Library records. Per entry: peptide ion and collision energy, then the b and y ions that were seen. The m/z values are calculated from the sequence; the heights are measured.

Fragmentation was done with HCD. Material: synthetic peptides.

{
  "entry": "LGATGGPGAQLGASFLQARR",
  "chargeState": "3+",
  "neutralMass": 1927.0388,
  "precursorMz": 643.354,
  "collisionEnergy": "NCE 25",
  "mz_values": [171.113,175.119,242.150,343.198,400.219,457.241,474.772,559.825,623.854,659.373,687.884,736.410,764.921,793.432,843.955,879.474,907.985],
  "intensity_values": [0.26,0.04,0.20,0.10,0.05,0.06,0.02,0.03,0.09,0.04,0.05,0.64,0.43,1.00,0.56,0.14,0.33],
  "ion": ["b2","y1","b3","b4","b5","b6","y8(2+)","y10(2+)","y11(2+)","y12(2+)","y13(2+)","y14(2+)","y15(2+)","y16(2+)","y17(2+)","y18(2+)","y19(2+)"]
}

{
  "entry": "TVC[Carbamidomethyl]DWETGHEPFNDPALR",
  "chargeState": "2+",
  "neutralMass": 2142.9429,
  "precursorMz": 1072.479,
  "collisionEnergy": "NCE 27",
  "mz_values": [175.119,288.203,361.154,456.293,476.181,571.320,662.260,677.331,741.852,791.303,834.892,892.405,929.484,972.421,1058.526,1086.431,1195.585,1215.474,1252.607,1353.655,1482.697,1688.665],
  "intensity_values": [0.07,0.01,0.01,1.00,0.04,0.02,0.02,0.01,0.02,0.04,0.17,0.06,0.46,0.18,0.15,0.10,0.06,0.31,0.09,0.09,0.02,0.13],
  "ion": ["y1","y2","b3","y4","b4","y5","b5","y12(2+)","y13(2+)","b6","y14(2+)","y15(2+)","y8","y16(2+)","y9","b9","y10","b10","y11","y12","y13","b14"]
}

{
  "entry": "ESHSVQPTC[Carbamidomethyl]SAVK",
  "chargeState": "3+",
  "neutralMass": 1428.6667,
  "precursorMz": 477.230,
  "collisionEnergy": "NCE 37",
  "mz_values": [147.113,159.113,246.181,317.218,354.141,404.250,441.173,540.241,564.281,665.329,668.300,762.381],
  "intensity_values": [0.56,0.07,0.33,0.15,0.39,0.44,0.52,0.26,0.70,0.59,0.17,1.00],
  "ion": ["y1","y3(2+)","y2","y3","b3","y4","b4","b5","y5","y6","b6","y7"]
}

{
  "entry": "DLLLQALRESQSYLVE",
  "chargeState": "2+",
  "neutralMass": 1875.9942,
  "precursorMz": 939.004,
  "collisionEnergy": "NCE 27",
  "mz_values": [148.060,229.118,247.129,342.202,360.213,455.286,523.276,526.809,570.325,583.345,610.308,634.354,654.382,677.870,738.367,759.402,767.466,815.944,865.478,923.567,1052.610,1110.543,1139.642,1223.627,1267.700,1294.664,1354.733,1422.722,1517.796,1630.880],
  "intensity_values": [0.13,0.18,0.52,0.41,0.17,0.17,0.08,0.04,0.12,0.08,0.04,0.30,0.12,1.00,0.02,0.22,0.11,0.28,0.07,0.19,0.15,0.06,0.20,0.04,0.25,0.04,0.19,0.03,0.14,0.03],
  "ion": ["y1","b2","y2","b3","y3","b4","y4","b9(2+)","b10(2+)","b5","y5","b11(2+)","b6","b12(2+)","y6","b13(2+)","b7","b14(2+)","b15(2+)","b8","b9","y9","b10","y10","b11","y11","b12","y12","b13","b14"]
}

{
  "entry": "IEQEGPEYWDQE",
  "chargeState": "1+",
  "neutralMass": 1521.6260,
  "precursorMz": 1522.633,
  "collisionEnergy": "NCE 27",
  "mz_values": [276.119,500.235,557.257,577.225,740.289,783.352,946.415,966.384,1023.405,1132.495,1247.521,1280.507],
  "intensity_values": [0.23,0.25,0.29,0.41,0.30,0.39,0.70,0.92,1.00,0.62,0.27,0.18],
  "ion": ["y2","b4","b5","y4","y5","b7","b8","y7","y8","b9","b10","y10"]
}

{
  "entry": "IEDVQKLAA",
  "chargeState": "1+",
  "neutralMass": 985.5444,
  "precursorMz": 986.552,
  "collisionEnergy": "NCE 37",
  "mz_values": [243.134,358.161,402.271,457.229,585.288,826.467],
  "intensity_values": [0.34,1.00,0.10,0.13,0.10,0.08],
  "ion": ["b2","b3","y4","b4","b5","b7"]
}

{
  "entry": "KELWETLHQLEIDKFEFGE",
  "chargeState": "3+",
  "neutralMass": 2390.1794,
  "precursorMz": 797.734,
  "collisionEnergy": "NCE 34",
  "mz_values": [148.060,205.082,258.145,352.150,371.229,481.193,519.274,557.308,583.304,628.261,639.846,686.351,704.367,746.359,756.356,760.909,787.398,802.901,818.422,871.383,882.470,900.483,917.947,956.004,984.467,1010.986,1020.525,1037.542,1067.528,1113.510,1122.570,1132.050,1165.600,1226.594,1278.684,1354.652],
  "intensity_values": [0.59,0.72,0.37,0.58,0.40,0.06,0.62,0.13,1.00,0.05,0.30,0.14,0.49,0.21,0.23,0.12,0.11,0.04,0.31,0.23,0.18,0.40,0.07,0.08,0.17,0.09,0.16,0.39,0.15,0.21,0.03,0.07,0.04,0.14,0.02,0.03],
  "ion": ["y1","y2","b2","y3","b3","y4","b8(2+)","b4","b9(2+)","y5","b10(2+)","b5","b11(2+)","y12(2+)","y6","b12(2+)","b6","y13(2+)","b13(2+)","y7","b14(2+)","b7","y15(2+)","b15(2+)","y8","y16(2+)","b16(2+)","b8","y17(2+)","y9","b18(2+)","y18(2+)","b9","y10","b10","y11"]
}

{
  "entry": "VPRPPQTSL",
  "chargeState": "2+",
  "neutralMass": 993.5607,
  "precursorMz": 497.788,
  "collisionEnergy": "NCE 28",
  "mz_values": [132.102,197.128,219.134,225.645,274.171,320.182,338.200,353.230,388.724,432.240,448.253,450.282,545.293,547.335,642.346,675.394,776.441,798.447,863.473,895.500],
  "intensity_values": [0.30,0.07,0.78,0.01,0.01,0.21,0.36,0.38,0.40,0.26,0.85,0.03,0.03,0.02,0.59,1.00,0.69,0.28,0.31,0.61],
  "ion": ["y1","b2","y2","b4(2+)","b5(2+)","y3","b6(2+)","b3","b7(2+)","b8(2+)","y8(2+)","b4","y5","b5","y6","b6","b7","y7","b8","y8"]
}

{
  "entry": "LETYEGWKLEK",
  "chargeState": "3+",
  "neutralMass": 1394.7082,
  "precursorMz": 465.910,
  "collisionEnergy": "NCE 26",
  "mz_values": [147.113,243.134,276.155,344.182,380.721,389.239,445.243,517.334,526.774,577.298,641.819,703.414,760.435,889.478,1007.483,1052.541],
  "intensity_values": [0.13,0.29,0.05,0.02,0.04,0.09,0.07,0.08,0.26,1.00,0.51,0.05,0.33,0.39,0.05,0.09],
  "ion": ["y1","b2","y2","b3","y6(2+)","y3","y7(2+)","y4","y8(2+)","y9(2+)","y10(2+)","y5","y6","y7","b8","y8"]
}

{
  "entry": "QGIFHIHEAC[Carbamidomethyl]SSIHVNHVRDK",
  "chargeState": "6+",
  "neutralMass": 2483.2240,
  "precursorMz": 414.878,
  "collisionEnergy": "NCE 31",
  "mz_values": [147.113,173.108,186.087,262.140,327.688,335.518,373.212,384.709,418.241,431.234,434.243,484.577,502.773,508.256,559.315,596.957,597.280,602.831,646.347,654.368,726.362,761.881,768.411,826.402,867.480,1004.538],
  "intensity_values": [0.60,0.03,0.05,0.06,0.27,0.32,0.05,0.23,0.30,0.13,0.33,0.06,1.00,0.28,0.21,0.06,0.05,0.27,0.45,0.30,0.25,0.07,0.81,0.07,0.39,0.14],
  "ion": ["y1","y4(3+)","b2","y2","y5(2+)","y8(3+)","y9(3+)","y6(2+)","y3","y11(3+)","y7(2+)","y12(3+)","y8(2+)","y13(3+)","y9(2+)","y15(3+)","b10(2+)","y10(2+)","y11(2+)","y5","y12(2+)","y13(2+)","y6","y14(2+)","y7","y8"]
}

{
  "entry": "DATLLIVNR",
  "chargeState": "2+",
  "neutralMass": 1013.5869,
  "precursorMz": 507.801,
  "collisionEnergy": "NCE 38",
  "mz_values": [175.119,187.071,251.161,288.119,289.162,388.230,401.203,501.314,514.287,614.398,727.482,828.530],
  "intensity_values": [0.19,0.23,0.01,0.30,0.08,0.33,0.06,0.79,0.02,1.00,0.32,0.11],
  "ion": ["y1","b2","y4(2+)","b3","y2","y3","b4","y4","b5","y5","y6","y7"]
}

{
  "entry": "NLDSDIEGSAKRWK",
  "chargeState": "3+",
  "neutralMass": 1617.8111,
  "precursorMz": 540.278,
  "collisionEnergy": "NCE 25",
  "mz_values": [147.113,228.134,333.192,343.161,388.232,416.743,430.193,481.264,489.293,537.806,545.220,595.320,617.388,638.836,643.820,688.425,696.349,736.860,752.891,775.457,832.479,961.521],
  "intensity_values": [0.01,0.13,0.01,0.01,0.01,0.01,0.01,0.02,0.01,0.05,0.01,0.04,0.01,0.18,0.01,0.01,1.00,0.01,0.07,0.01,0.01,0.01],
  "ion": ["y1","b2","y2","b3","y6(2+)","y7(2+)","b4","y8(2+)","y3","y9(2+)","b5","y10(2+)","y4","y11(2+)","b12(2+)","y5","y12(2+)","b13(2+)","y13(2+)","y6","y7","y8"]
}